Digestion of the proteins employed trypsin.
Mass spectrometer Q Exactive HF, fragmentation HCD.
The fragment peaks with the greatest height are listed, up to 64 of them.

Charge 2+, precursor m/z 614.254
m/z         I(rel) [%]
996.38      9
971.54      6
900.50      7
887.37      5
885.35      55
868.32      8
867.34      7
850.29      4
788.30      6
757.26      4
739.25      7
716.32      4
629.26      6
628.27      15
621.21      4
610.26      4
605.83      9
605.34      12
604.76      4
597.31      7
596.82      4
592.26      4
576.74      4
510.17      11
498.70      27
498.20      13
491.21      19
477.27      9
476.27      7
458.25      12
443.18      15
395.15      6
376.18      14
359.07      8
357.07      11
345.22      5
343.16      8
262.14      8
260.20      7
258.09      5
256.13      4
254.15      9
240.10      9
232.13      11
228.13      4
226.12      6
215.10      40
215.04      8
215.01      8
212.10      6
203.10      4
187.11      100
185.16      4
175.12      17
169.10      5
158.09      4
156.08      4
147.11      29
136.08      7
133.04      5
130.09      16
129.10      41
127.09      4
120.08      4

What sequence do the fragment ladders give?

Given a precursor m/z of 614.254 and a charge of 2+, the neutral mass equals 1226.493 Da.

Take water plus a proton (19.018) as the start and read the y series from the C-terminus:
y1 147.11: +128.09 = K
y2 262.14: +115.03 = D
y3 376.18: +114.04 = N
y4 491.21: +115.03 = D
y5 628.27: +137.06 = H
y6 788.30: +160.03 = C(+57.02)
y7 885.35: +97.05 = P
From the final y ion to the full peptide (MH+): 342.15 = residues not identified by this step

Take a proton (1.007) as the start and read the b series from the N-terminus:
b2 215.10: +214.09 = a gap that may be D + V (this step gives no order)
b3 343.16: +128.06 = Q

From these steps alone: <214.09>QPC(cam)HDNDK.

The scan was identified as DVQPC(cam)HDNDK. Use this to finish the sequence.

Gap 214.09 -> DV (214.095)
Its calculated mass is 1226.499 Da, and the precursor gives 1226.493.

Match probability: 99%
Peak identities:
129.10,y1-H2O
130.09,y1-NH3
133.04,imm C(cam)
147.11,y1
187.11,a2
215.10,b2
226.12,int(QP)
228.13,int(VQ)
258.09,int(PC(cam))
262.14,y2
343.16,b3
376.18,y3
395.15,int(PC(cam)H)
443.18,y7(2+)
491.21,y4
498.20,y8-H2O(2+)
498.70,y8-NH3(2+)
510.17,int(PC(cam)HD)
628.27,y5
739.25,int(PC(cam)HDND)
788.30,y6
867.34,y7-H2O
868.32,y7-NH3
885.35,y7
996.38,y8-NH3